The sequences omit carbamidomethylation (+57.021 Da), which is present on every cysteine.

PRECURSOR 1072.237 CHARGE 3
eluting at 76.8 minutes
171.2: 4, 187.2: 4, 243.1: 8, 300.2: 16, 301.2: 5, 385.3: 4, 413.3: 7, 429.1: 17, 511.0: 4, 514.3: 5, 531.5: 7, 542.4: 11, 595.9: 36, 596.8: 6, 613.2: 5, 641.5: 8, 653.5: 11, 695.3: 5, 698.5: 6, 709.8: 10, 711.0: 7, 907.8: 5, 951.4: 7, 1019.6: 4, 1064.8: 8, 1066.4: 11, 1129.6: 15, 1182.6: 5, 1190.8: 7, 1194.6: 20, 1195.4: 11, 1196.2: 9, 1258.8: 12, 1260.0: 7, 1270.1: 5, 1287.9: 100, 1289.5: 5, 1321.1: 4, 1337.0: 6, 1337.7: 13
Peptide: IGELEVGQMENISPGQ[Deamidated]IIDEPIRPVNIPR
Match confidence: very low, 30%
Other candidates: IGELEVGQMENISPGQIIDEPIRPVNIPR as its M+1 isotope (very low, 20%); IGELEVGQMEN[Deamidated]ISPGQIIDEPIRPVNIPR (very low, 20%); IGELEVGQ[Deamidated]MENISPGQIIDEPIRPVNIPR (very low, 15%)
Organism: Mus musculus
Neutral mass: 3213.689 Da
Peaks accounted for under the best match: 531.5 [y9++], 1190.8 [y10+ +E], 595.9 [y10++], 653.5 [y11++ +D], 1129.6 [y20++], 1287.9 [y23++ +GQM], 171.2 [b2+ +IG], 300.2 [b3+ +E], 413.3 [b4+ +L], 542.4 [b5+ +E], 641.5 [b6+ +V], 698.5 [b7+ +G], 514.3 [a5+], 1066.4 [parent-H2O+++]

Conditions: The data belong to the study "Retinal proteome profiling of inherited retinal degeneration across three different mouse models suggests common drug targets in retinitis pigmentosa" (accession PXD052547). This one is from Mus musculus. Sample conditions: material: retina; genotype: RhoP23H/WT heterozygous; health: retinitis pigmentosa model (autosomal dominant). Digestion of the proteins employed trypsin. The fragmentation method was HCD, and the measurements were made on Orbitrap Fusion Lumos. Fragments were measured at unit resolution, so match them within 0.5 m/z.